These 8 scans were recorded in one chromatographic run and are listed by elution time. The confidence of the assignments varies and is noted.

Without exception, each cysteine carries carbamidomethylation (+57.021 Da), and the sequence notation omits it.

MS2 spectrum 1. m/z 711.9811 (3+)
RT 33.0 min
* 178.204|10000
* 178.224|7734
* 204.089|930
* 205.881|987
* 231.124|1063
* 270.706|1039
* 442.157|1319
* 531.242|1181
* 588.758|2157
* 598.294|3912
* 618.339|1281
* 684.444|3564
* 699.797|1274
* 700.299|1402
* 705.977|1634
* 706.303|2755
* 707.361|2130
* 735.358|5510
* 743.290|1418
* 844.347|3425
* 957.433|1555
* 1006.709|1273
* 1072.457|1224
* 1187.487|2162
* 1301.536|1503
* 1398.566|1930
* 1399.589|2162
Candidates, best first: {"RTPENHPNDDLTMNYCR via the M+1 peak": 0.99}
Modifications: only the fixed ones
Elemental formula: C86H133N29O31S2
Fragment assignments:
b6 735.358
b5 598.294
y6 844.347
y9 1187.487
b10++ 588.758
a6 707.361
y11 1398.566
p-NH3+++ 705.977
y7 957.433
y10 1301.536
y5 743.290
y11++ isotope 700.299
internal PNDD 442.157
y11++ 699.797
y8 1072.457
b9++ 531.242

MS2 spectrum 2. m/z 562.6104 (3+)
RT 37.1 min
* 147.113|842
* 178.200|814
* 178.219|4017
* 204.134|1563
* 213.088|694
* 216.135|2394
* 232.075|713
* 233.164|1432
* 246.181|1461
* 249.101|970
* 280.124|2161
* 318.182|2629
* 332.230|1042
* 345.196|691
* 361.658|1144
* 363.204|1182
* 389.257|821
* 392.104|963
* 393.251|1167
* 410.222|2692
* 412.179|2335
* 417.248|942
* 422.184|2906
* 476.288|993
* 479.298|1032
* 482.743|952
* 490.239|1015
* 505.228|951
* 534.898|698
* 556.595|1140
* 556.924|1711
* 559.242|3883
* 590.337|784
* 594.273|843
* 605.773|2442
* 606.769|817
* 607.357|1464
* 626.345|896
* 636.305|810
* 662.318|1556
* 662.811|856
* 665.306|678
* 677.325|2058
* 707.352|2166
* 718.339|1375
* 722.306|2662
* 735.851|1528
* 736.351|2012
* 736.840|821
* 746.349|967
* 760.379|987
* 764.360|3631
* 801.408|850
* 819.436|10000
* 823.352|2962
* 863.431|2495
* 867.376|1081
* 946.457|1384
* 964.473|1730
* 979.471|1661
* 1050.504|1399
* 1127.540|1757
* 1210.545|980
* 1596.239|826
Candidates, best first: {"SKFLCACPDQFKGK": 0.75}
Fragment assignments:
y7 819.436
y7++ 410.222
y10++ 605.773
b2 216.135
b6 707.352
y12++ isotope 736.351
y8 979.471
y2 204.134
y11++ 662.318
y12++ 735.851
y5 607.357
y9 1050.504
b3 363.204
b7 867.376
y3 332.230
y4 479.298
y8++ 490.239
b4 476.288
y10 1210.545
internal CAC 392.104
y1 147.113
internal KFL 389.257
y5-NH3 590.337
b3-H2O 345.196

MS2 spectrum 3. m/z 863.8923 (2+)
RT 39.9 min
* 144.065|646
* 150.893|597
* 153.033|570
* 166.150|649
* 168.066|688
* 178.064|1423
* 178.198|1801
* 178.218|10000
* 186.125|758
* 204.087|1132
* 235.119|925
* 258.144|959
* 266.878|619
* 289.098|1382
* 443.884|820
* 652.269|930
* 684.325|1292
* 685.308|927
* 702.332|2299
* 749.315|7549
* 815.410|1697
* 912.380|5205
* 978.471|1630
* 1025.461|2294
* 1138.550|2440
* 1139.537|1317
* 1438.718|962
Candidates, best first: {"CQDGKLIYPSCEEK": 0.90}
Modifications: only the fixed ones
Elemental formula: C72H115N19O26S2
Fragment assignments:
y6 749.315
y7 912.380
y9 1138.550
b6 702.332
y8 1025.461
b7 815.410
b8 978.471
b2 289.098
b6-H2O 684.325
y2-H2O 258.144
y5 652.269
b6-NH3 685.308
internal GK 186.125

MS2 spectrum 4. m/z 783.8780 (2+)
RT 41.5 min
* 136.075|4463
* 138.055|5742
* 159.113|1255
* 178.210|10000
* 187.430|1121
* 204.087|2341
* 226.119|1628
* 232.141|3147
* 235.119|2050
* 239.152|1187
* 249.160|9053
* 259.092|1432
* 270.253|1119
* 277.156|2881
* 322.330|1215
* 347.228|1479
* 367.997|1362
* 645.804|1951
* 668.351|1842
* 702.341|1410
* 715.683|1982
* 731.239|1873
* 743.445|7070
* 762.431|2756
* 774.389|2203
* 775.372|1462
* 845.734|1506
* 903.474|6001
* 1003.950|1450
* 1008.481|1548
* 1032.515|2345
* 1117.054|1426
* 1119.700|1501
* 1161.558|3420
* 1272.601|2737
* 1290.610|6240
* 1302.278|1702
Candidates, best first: {"YLEEECPETLRK": 0.99}
Modifications: only the fixed ones
Elemental formula: C67H107N17O24S
Fragment assignments:
a2 249.160
y6 743.445
y10 1290.610
y7 903.474
immonium Y 136.075
y9 1161.558
b2 277.156
y10-H2O 1272.601
y8 1032.515
y10++ 645.804
p-NH3++ 775.372
internal EE 259.092
y11++ 702.341

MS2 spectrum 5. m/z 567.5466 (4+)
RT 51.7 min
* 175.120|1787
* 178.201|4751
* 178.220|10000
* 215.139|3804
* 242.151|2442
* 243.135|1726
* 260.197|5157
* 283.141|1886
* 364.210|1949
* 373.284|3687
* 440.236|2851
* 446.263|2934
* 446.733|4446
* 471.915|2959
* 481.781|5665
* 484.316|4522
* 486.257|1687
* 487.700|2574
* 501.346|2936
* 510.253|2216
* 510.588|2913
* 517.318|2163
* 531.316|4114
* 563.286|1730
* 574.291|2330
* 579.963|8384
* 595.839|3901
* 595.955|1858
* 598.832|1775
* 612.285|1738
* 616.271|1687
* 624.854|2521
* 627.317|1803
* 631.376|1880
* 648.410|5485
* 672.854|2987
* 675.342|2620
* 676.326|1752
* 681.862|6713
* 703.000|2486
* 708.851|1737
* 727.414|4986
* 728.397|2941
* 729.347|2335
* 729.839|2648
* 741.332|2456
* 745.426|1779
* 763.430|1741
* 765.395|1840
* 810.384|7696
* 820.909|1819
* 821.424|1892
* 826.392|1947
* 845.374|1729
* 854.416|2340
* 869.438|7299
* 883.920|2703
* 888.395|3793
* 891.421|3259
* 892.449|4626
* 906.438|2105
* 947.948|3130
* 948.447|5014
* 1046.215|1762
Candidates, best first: {"VRQLKEHAVEGDCD(-h2o)FQLLK": 0.65, "VRQLKEHAVEGD(-h2o)CDFQLLK": 0.25}
Fragment assignments for the first candidate:
b14++ 810.384
b12++ 681.862
b8++ 481.781
y5 648.410
y2 260.197
b16++ isotope 948.447
y6-H2O 727.414
y4-NH3 484.316
b9++ 531.316
b10++ 595.839
y3 373.284
b16++ 947.948
b12-H2O++ 672.854
y6-NH3 728.397
y4 501.346
b7++ 446.263
b15++ 883.920
y6-H2O++ 364.210
y6 745.426
p-NH3++++ 563.286

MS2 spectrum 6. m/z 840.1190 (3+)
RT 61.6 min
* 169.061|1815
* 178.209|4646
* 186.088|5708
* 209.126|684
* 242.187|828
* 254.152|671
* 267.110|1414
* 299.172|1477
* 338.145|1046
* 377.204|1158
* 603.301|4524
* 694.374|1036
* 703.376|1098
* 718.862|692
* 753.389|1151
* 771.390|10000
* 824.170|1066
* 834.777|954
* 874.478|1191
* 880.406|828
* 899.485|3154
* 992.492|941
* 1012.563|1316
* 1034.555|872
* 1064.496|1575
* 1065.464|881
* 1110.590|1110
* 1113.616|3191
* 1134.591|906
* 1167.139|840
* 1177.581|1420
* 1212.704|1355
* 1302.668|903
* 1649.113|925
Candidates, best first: {"GQLTCNKFDLKVTIKPAPETEK via the M+1 peak": 0.99}
Modifications: only the fixed ones
Elemental formula: C111H185N29O35S
Fragment assignments:
y7 771.390
b2 186.088
y5 603.301
y10 1113.616
y8 899.485
b2-NH3 169.061
b9 1064.496
b3 299.172
b10 1177.581
y9 1012.563
y3 377.204
b13++ 753.389
internal LK 242.187

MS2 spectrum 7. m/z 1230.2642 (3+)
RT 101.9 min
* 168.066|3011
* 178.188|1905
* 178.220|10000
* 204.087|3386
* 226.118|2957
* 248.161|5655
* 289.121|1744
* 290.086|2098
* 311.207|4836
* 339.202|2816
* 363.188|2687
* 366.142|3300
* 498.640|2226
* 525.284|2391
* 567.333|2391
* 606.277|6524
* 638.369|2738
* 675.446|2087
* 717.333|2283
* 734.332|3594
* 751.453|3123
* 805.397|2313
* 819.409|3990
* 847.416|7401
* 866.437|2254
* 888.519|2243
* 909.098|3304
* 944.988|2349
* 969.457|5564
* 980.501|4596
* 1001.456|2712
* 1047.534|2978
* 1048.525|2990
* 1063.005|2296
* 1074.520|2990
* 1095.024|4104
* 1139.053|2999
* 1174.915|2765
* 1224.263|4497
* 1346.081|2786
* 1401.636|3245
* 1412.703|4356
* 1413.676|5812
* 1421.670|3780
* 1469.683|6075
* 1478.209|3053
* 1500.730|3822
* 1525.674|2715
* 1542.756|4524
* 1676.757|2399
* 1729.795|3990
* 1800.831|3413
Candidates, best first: {"APGIWLLHCHVTDHIHAGMETTYTVLQNEDTK via the M+1 peak": 0.99}
Modifications: only the fixed ones
Elemental formula: C162H247N45O50S2
Fragment assignments:
y7 847.416
y5 606.277
y2 248.161
y17++ 969.457
a4 311.207
p-NH3+++ 1224.263
y12 1412.703
b14++ 819.409
y15 1729.795
b13 1500.730
y6 734.332
y16 1800.831
b7 751.453
b9 1048.525
y9 1047.534
b3 226.118
b4 339.202
b6 638.369
y3 363.188
b5 525.284
internal PGIWL 567.333
b8 888.519

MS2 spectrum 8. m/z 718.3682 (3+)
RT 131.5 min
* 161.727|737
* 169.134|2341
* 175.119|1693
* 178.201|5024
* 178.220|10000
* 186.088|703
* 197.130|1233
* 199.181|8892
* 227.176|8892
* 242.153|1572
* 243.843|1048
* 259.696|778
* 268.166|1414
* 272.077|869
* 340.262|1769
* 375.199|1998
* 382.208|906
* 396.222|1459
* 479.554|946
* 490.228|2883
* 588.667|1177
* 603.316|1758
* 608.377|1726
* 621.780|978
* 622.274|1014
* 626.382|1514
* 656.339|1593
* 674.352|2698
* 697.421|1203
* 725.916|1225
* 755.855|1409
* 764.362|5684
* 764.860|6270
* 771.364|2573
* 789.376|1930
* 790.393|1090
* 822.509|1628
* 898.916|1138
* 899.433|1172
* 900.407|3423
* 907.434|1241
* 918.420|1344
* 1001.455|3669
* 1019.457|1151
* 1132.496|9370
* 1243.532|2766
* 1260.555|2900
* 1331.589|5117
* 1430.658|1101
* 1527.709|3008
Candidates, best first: no confident match

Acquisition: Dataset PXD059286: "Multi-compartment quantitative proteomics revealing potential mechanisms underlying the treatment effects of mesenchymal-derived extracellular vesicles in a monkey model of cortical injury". The sample was prepared from Macaca mulatta. The sample: material: depleted plasma; health: cortical injury of primary motor cortex; time: 14 days after injury (before second infusion). Proteins were cut into peptides with trypsin. Mass spectrometer: Orbitrap Fusion Lumos. Fragmentation method: HCD.